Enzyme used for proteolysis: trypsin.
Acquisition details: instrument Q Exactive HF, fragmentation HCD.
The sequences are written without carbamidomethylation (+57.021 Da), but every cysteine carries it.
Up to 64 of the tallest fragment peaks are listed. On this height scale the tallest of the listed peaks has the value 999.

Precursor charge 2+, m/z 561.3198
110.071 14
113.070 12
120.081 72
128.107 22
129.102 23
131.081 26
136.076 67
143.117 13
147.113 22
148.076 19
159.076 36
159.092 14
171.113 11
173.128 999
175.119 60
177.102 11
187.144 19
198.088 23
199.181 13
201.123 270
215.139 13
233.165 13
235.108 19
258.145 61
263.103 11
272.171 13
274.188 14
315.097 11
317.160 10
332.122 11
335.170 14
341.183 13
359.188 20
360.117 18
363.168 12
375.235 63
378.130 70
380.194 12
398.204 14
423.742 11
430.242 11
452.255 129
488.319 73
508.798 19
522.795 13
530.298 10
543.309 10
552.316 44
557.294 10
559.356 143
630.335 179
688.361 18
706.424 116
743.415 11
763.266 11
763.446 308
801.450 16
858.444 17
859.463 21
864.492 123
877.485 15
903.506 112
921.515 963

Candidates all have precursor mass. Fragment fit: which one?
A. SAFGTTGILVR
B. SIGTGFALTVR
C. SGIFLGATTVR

B = SIGTGFALTVR. Totals of matched b and y ions: 4 for A, 12 for B and 5 for C.

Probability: 99%
Peaks accounted for: a2 173.128 | y9 921.515 | y7 763.446 | b2 201.123 | y5 559.356 | y9-H2O^2+ 452.255 | y8 864.492 | y6 706.424 | y9-H2O 903.506 | y4 488.319 | Imm-F 120.081 | y3 375.235 | b3 258.145 | y1 175.119 | p-H2O^2+ 552.316 | internal GT 159.076 | internal GT-CO 131.081 | b4 359.188 | internal LT-CO 187.144 | y10-H2O^2+ 508.798 | y2 274.188 | b5-H2O 398.204 | internal IG-CO 143.117 | b4-H2O 341.183 | internal LT 215.139 | internal GTGF 363.168 | y8-H2O^2+ 423.742 | internal IG 171.113